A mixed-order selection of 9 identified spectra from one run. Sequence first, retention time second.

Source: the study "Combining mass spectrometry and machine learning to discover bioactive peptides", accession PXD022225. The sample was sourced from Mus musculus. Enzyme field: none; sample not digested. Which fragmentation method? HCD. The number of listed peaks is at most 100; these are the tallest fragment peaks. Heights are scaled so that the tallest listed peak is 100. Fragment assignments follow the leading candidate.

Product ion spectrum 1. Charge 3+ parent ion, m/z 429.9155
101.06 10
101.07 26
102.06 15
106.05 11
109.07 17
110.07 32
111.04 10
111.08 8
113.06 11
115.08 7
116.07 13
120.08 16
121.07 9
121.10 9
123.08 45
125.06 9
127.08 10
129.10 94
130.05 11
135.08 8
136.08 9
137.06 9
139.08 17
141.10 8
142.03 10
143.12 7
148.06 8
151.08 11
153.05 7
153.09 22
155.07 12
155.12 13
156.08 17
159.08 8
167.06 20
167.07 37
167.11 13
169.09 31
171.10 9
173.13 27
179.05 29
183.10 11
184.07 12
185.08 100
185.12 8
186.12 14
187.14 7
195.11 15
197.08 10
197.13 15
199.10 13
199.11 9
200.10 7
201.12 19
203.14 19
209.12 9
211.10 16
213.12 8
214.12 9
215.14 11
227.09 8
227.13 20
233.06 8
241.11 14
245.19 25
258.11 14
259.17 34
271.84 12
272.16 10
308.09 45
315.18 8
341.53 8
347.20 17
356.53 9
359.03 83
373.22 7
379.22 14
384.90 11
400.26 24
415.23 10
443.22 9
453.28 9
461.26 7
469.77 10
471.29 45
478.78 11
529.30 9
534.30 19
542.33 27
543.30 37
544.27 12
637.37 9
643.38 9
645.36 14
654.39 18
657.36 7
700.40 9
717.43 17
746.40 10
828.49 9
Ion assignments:
203.14,y(2) +LA
645.36,y(6)
746.40,y(7) +T
400.26,b(4)
471.29,b(5) +A
542.33,b(6) +A
643.38,b(7) +T
700.40,b(8) +G
828.49,b(9) +K
478.78,b(10)^2 +Q
543.30,b(11)^2 +E
199.11,b(2)-NH3
453.28,b(5)-H2O
469.77,b(10)-H2O^2
534.30,b(11)-H2O^2
101.07,immonium Q
102.06,immonium E
Ranking:
- KSLAAATGKQELA (99%)
Eluted at 18.8 min

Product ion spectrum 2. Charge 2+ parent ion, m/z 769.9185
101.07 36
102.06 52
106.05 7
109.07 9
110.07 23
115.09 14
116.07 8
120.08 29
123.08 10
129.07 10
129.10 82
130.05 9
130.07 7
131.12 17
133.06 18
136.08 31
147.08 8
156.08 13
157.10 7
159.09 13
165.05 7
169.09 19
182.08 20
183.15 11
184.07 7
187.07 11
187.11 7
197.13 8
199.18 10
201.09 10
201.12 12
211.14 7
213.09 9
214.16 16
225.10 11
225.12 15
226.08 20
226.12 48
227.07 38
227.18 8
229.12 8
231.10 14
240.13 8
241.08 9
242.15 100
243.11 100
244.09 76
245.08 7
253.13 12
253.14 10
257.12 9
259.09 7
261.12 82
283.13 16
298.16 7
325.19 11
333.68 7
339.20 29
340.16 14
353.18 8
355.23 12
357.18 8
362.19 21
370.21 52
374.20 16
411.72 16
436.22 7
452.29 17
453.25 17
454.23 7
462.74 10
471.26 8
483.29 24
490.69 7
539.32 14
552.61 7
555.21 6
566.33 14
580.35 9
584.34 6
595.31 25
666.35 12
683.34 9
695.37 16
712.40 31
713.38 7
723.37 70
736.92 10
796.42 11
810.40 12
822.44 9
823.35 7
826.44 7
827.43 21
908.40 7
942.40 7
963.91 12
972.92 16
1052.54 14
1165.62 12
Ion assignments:
133.06,y(1) +N
261.12,y(2) +Q
374.20,y(3) +I
712.40,y(6) +PQL
826.44,y(7) +N
242.15,b(2) +LQ
370.21,b(3) +Q
483.29,b(4) +I
584.34,b(5) +T
713.38,b(6) +E
827.43,b(7) +N
1052.54,b(9) +PQ
1165.62,b(10) +L
243.11,y(2)-H2O
244.09,y(2)-NH3
357.18,y(3)-NH3
225.12,b(2)-NH3
353.18,b(3)-NH3
566.33,b(5)-H2O
695.37,b(6)-H2O
810.40,b(7)-NH3
214.16,a(2)
339.20,internal PQL
340.16,internal NPQ
355.23,internal QLI
452.29,internal PQLI
453.25,internal NPQL
471.26,internal QQIT
580.35,internal PQLIQ
101.07,immonium Q
102.06,immonium E
Ranking:
- LQQITENPQLIQN (99%)
Eluted at 53.7 min

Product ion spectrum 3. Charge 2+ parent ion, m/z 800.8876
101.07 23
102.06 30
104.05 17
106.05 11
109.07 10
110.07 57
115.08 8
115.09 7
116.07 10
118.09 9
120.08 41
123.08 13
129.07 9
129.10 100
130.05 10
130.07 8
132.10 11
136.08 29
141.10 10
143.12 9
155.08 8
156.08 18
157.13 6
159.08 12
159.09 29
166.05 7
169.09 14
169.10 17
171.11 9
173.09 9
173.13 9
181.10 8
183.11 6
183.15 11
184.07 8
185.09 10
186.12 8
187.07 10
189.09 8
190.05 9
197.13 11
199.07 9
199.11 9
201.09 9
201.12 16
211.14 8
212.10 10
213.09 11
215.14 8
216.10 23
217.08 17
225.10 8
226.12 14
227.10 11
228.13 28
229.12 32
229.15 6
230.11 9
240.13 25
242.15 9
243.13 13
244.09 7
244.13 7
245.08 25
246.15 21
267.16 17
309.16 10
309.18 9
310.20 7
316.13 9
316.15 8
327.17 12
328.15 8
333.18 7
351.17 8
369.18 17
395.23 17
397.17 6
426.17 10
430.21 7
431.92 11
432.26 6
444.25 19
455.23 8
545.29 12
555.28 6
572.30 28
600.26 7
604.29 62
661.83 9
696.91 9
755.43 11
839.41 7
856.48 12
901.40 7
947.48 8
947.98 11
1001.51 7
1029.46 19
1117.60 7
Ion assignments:
118.09,y(1) +V
246.15,y(2) +Q
333.18,y(3) +S
572.30,y(6) +PAA
1001.51,y(11)
129.07,b(2) +AG
242.15,b(3) +I
600.26,b(6) +END
901.40,b(9) +PGF
1029.46,b(11) +GA
228.13,y(2)-H2O
229.12,y(2)-NH3
316.15,y(3)-NH3
555.28,y(6)-NH3
101.07,a(2)
102.06,immonium E
120.08,immonium F
Ranking:
- AGIENDPGFGAPAASQV (99%)
Eluted at 59.4 min

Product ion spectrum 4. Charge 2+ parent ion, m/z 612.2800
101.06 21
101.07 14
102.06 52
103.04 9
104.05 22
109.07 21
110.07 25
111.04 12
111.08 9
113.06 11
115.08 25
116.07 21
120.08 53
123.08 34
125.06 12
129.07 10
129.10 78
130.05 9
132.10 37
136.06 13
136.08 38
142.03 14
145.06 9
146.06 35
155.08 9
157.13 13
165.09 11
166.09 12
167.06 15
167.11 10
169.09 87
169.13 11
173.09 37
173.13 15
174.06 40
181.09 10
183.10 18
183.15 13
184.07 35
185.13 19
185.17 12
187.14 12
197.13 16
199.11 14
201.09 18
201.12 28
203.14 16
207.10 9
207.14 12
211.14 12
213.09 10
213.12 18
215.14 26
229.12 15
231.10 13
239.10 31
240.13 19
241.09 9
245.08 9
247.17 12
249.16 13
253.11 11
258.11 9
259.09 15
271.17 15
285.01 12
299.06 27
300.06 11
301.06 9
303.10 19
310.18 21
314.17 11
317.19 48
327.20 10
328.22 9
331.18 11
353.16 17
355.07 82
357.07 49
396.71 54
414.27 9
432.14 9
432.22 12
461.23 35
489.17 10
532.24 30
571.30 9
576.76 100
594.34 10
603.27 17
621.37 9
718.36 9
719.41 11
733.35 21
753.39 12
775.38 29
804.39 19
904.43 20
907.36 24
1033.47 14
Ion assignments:
317.19,y(3) +RAA
432.22,y(4) +D
396.71,y(7)^2 +GFR
461.23,y(8)^2 +E
174.06,b(1) +[Acetyl]-M
303.10,b(2) +E
432.14,b(3) +E
489.17,b(4) +G
907.36,b(7) +FRD
532.24,b(8)^2 +R
571.30,y(5)-NH3
718.36,y(6)-NH3
775.38,y(7)-NH3
904.43,y(8)-NH3
1033.47,y(9)-NH3
146.06,a(1)
603.27,precursor-H2O^2
102.06,immonium E
104.05,immonium M
120.08,immonium F
Ranking:
- [Acetyl]-MEEGFRDRAA (99%)
Eluted at 37.5 min

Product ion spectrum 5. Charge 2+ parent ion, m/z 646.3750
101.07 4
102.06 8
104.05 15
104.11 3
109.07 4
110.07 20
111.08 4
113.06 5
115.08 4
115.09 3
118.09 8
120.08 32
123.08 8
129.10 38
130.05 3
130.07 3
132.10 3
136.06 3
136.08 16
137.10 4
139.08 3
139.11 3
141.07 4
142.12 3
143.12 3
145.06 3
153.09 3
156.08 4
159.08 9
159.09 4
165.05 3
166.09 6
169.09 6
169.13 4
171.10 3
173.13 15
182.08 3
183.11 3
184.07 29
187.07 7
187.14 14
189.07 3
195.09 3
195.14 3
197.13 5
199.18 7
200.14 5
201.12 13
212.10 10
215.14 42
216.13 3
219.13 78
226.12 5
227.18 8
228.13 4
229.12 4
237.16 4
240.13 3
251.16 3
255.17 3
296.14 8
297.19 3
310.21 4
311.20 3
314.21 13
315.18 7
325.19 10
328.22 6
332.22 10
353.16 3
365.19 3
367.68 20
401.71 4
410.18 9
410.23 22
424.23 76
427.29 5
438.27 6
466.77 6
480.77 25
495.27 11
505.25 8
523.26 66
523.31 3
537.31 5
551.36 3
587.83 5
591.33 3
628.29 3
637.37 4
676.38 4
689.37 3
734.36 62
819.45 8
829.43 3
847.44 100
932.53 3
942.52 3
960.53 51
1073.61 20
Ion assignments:
118.09,y(1) +V
219.13,y(2) +T
332.22,y(3) +L
159.08,b(2) +TG
296.14,b(3) +H
353.16,b(4) +G
410.18,b(5) +G
523.26,b(6) +I
734.36,b(8) +PN
367.68,b(8)^2
847.44,b(9) +I
424.23,b(9)^2
960.53,b(10) +I
480.77,b(10)^2
1073.61,b(11) +L
537.31,b(11)^2
587.83,b(12)^2 +T
201.12,y(2)-H2O
314.21,y(3)-H2O
427.29,y(4)-H2O
141.07,b(2)-H2O
505.25,b(6)-H2O
829.43,b(9)-H2O
942.52,b(10)-H2O
495.27,a(6)
819.45,a(9)
932.53,a(10)
637.37,precursor-H2O^2
187.14,internal LT-CO
195.09,internal GH
197.13,internal LT-H2O
199.18,internal II-CO
200.14,internal NI-CO
212.10,internal PN
215.14,internal LT
227.18,internal II
228.13,internal NI
310.21,internal ILT-H2O
325.19,internal IPN
328.22,internal ILT
365.19,internal HGGI
438.27,internal IPNI
551.36,internal PNIIL
110.07,immonium H
Ranking:
- TGHGGIPNIILTV (99%)
Eluted at 79.1 min

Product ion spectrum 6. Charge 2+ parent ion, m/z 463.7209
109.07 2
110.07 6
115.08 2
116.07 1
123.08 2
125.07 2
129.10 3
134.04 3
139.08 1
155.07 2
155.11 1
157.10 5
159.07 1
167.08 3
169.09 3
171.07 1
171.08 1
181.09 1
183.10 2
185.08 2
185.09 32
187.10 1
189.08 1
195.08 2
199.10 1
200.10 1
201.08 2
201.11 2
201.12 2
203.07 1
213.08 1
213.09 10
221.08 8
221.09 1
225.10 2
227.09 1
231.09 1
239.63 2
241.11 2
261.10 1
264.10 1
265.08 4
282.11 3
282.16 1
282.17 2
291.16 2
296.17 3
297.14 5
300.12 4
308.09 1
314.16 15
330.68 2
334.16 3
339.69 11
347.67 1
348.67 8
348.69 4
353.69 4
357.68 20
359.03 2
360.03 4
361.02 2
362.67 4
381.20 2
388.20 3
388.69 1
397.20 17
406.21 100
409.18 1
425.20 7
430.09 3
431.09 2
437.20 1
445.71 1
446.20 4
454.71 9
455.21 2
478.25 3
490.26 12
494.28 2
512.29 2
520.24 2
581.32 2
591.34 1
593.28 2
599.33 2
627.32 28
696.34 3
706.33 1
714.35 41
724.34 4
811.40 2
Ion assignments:
134.04,y(1) +D
221.08,y(2) +S
334.16,y(3) +I
490.26,y(4) +R
627.32,y(5) +H
314.16,y(5)^2
714.35,y(6) +S
357.68,y(6)^2
811.40,y(7) +P
406.21,y(7)^2
213.09,b(2) +DP
300.12,b(3) +S
593.28,b(5) +HR
297.14,b(5)^2
353.69,b(6)^2 +I
397.20,b(7)^2 +S
203.07,y(2)-H2O
696.34,y(6)-H2O
348.67,y(6)-H2O^2
195.08,b(2)-H2O
282.11,b(3)-H2O
388.20,b(7)-H2O^2
388.69,b(7)-NH3^2
185.09,a(2)
454.71,precursor-H2O^2
455.21,precursor-NH3^2
201.12,internal IS
225.10,internal SH
381.20,internal SHR
478.25,internal PSHR
494.28,internal SHRI
591.34,internal PSHRI
110.07,immonium H
Ranking:
- DPSHRISD (99%)
Eluted at 7.8 min

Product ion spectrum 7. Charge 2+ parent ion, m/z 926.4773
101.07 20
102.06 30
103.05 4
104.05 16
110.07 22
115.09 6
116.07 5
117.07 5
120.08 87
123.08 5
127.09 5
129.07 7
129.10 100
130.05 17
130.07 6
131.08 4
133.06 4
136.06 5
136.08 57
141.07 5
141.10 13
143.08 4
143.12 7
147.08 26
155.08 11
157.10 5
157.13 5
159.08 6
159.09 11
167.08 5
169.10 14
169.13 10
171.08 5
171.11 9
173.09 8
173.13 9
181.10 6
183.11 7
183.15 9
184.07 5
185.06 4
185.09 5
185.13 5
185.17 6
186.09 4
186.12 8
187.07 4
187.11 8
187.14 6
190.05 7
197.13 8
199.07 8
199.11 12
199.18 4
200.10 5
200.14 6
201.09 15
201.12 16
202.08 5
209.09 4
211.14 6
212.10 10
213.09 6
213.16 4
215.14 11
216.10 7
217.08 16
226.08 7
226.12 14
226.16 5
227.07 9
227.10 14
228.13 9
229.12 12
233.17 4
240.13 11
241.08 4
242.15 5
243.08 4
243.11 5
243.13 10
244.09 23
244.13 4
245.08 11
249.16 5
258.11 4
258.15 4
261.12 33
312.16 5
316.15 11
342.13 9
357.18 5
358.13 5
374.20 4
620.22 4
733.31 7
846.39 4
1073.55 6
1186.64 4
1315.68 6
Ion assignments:
147.08,y(1) +Q
261.12,y(2) +N
374.20,y(3) +L
229.12,b(2) +LD
620.22,b(5) +EDM[Oxidation]
733.31,b(6) +L
846.39,b(7) +L
1073.55,b(9) +KV
1186.64,b(10) +L
1315.68,b(11) +E
129.07,y(1)-H2O
130.05,y(1)-NH3
243.11,y(2)-H2O
244.09,y(2)-NH3
357.18,y(3)-NH3
201.12,a(2)
101.07,immonium Q
102.06,immonium E
104.05,immonium M
136.08,immonium Y
Ranking:
- LDEDM[Oxidation]LLKVLEYLNQ (99%)
Eluted at 117.8 min

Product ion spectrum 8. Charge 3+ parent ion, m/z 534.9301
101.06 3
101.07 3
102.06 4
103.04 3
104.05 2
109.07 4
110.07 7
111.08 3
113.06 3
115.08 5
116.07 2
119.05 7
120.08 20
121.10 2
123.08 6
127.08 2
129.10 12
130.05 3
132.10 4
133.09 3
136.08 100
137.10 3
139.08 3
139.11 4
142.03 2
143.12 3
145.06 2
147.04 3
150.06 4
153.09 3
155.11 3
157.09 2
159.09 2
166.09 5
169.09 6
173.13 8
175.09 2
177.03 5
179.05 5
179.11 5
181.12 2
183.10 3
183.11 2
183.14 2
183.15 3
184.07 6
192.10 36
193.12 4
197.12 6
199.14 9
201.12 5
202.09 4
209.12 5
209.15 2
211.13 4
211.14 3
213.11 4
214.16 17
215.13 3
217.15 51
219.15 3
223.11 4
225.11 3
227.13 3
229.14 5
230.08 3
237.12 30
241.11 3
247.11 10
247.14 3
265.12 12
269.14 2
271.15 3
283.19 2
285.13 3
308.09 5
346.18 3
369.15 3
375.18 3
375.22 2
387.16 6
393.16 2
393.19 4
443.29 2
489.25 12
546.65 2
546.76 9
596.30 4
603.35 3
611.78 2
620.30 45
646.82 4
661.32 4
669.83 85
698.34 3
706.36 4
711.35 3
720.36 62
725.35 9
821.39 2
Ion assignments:
166.09,y(1) +F
223.11,y(2) +G
706.36,y(6)
821.39,y(7) +D
489.25,y(8)^2 +R
546.76,y(9)^2 +D
620.30,y(10)^2 +F
669.83,y(11)^2 +V
720.36,y(12)^2 +T
265.12,b(2) +YT
611.78,y(10)-NH3^2
661.32,y(11)-NH3^2
711.35,y(12)-H2O^2
247.11,b(2)-H2O
346.18,b(3)-H2O
237.12,a(2)
173.13,internal TV-CO
183.11,internal TV-H2O
201.12,internal TV
219.15,internal VF-CO
247.14,internal VF
120.08,immonium F
136.08,immonium Y
Ranking:
- YTVFDRDNNRVGF (99%)
Eluted at 53.8 min

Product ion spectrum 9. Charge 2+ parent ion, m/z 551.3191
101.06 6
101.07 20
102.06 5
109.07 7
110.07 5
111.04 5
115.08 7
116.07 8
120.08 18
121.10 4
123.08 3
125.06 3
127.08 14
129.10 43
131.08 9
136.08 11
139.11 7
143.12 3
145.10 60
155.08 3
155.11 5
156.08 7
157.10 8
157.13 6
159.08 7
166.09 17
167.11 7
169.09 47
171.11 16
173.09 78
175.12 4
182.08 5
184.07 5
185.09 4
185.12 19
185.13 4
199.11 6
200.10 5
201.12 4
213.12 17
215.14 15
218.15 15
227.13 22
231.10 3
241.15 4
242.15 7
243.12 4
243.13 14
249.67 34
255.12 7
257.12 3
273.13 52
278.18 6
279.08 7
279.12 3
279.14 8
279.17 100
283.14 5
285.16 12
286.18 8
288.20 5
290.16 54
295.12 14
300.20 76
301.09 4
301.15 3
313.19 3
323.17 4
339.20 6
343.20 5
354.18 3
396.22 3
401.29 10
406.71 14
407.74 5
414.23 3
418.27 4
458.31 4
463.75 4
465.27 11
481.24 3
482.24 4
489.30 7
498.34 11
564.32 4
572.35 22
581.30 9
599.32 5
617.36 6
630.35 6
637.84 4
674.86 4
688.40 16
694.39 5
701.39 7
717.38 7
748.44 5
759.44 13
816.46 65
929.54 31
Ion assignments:
218.15,y(2) +KA
418.27,y(4) +TV
489.30,y(5) +A
617.36,y(6) +Q
688.40,y(7) +A
759.44,y(8) +A
816.46,y(9) +G
929.54,y(10) +L
465.27,y(10)^2
173.09,b(2) +TA
286.18,b(3) +L
343.20,b(4) +G
414.23,b(5) +A
201.12,y(2)-NH3
155.08,b(2)-H2O
396.22,b(5)-H2O
145.10,a(2)
200.10,internal GAA
242.15,internal ALG
283.14,internal QAT-H2O
301.15,internal QAT
313.19,internal ALGA
101.07,immonium Q
Ranking:
- TALGAAQATVKA (99%)
Eluted at 30.3 min